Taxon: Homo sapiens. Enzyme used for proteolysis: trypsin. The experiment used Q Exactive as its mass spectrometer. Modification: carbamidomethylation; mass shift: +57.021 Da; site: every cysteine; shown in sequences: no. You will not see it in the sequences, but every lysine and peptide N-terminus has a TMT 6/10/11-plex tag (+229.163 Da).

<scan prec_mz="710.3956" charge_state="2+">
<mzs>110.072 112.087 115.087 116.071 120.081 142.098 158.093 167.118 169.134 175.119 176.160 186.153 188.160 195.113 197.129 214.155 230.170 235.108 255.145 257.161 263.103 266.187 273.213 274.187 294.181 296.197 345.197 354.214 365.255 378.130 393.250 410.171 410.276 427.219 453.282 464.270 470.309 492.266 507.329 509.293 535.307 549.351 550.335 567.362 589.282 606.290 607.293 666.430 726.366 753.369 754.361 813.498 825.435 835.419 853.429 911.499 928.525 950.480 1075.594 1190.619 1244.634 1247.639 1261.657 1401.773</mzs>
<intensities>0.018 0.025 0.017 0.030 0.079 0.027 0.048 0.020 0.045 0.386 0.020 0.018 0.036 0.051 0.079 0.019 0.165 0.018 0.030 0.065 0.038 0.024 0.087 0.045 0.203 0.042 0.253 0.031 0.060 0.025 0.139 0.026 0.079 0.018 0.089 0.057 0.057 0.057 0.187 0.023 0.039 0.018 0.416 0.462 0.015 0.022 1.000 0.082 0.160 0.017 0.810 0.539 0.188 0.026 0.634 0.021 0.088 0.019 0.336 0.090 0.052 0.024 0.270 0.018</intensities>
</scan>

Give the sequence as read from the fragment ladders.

A precursor at m/z 710.3956 with charge 2+ means a neutral mass of 1418.777 Da.

y series (read from the C-terminus; start 19.018, water plus a proton):
y1 175.119: +156.101 = R
y2 274.187: +99.068 = V
y4 470.309: +196.122 = possibly P + V
y5 567.362: +97.053 = P
y6 666.430: +99.068 = V
y7 813.498: +147.068 = F
y8 928.525: +115.027 = D
y9 1075.594: +147.069 = F
Gap between the last y ion and the whole peptide (MH+): 344.19 = D with the terminal +229.16

Start at 1.007 (a proton) and follow the b series from the N-terminus:
b1 345.197: +344.190 = D with the terminal +229.16
b2 492.266: +147.069 = F
b3 607.293: +115.027 = D
b4 754.361: +147.068 = F
b5 853.429: +99.068 = V
b6 950.480: +97.051 = P

Sequence with mass gaps: DFDFVP[gap 196.122]VR.

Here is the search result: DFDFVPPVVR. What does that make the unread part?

PV weighs 196.121, for the gap of 196.122.
The whole peptide comes to 1418.776 Da, against 1418.777 measured.

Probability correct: 99%
Annotation: {"imm R-NH3": 112.09, "imm F": 120.08, "y1-NH3+": 158.09, "internal-PP-CO": 167.12, "internal-VP-CO": 169.13, "y1+": 175.12, "internal-PP": 195.11, "internal-VP": 197.13, "intact tag": 230.17, "internal-FD-CO": 235.11, "y2-NH3+": 257.16, "internal-FD": 263.10, "y2+": 274.19, "internal-VPP": 294.18, "internal-PVV": 296.20, "b1+": 345.20, "internal-VPPV": 393.25, "internal-FDF": 410.17, "y4-NH3+": 453.28, "a2+": 464.27, "y4+": 470.31, "b2+": 492.27, "y5-NH3+": 550.34, "y5+": 567.36, "b3-H2O+": 589.28, "b3+": 607.29, "y6+": 666.43, "a4+": 726.37, "b4+": 754.36, "y7+": 813.50, "a5+": 825.44, "b5-H2O+": 835.42, "b5+": 853.43, "y8-NH3+": 911.50, "y8+": 928.53, "b6+": 950.48, "y9+": 1075.59}